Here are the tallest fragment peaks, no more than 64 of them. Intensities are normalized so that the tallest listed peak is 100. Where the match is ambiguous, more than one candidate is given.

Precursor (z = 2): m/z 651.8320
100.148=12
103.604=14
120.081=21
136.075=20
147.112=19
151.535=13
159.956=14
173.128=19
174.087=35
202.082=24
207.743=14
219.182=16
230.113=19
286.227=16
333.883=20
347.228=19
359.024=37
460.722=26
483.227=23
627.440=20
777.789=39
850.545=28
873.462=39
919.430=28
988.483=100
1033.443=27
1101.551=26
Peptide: NSLDSYIYSIK
Reliability: 0.99
Chemical formula: C59H91N13O20 | Calculated mass: 1301.6503 Da | Error: -0.7 ppm | Backbone bonds with an ion: 5 of 10 | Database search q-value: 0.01 | Stretches of unproven order: N1-S2, S5-Y8, S9-I10
Peaks accounted for: y8 at 988.483, y7 at 873.462, a2 at 174.087, b2 at 202.082, imm Y at 136.075, y1 at 147.112, y3 at 347.228

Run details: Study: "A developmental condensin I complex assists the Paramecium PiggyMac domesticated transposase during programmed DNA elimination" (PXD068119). The material is from Paramecium tetraurelia. The protease here was trypsin. Acquisition instrument: timsTOF Pro 2.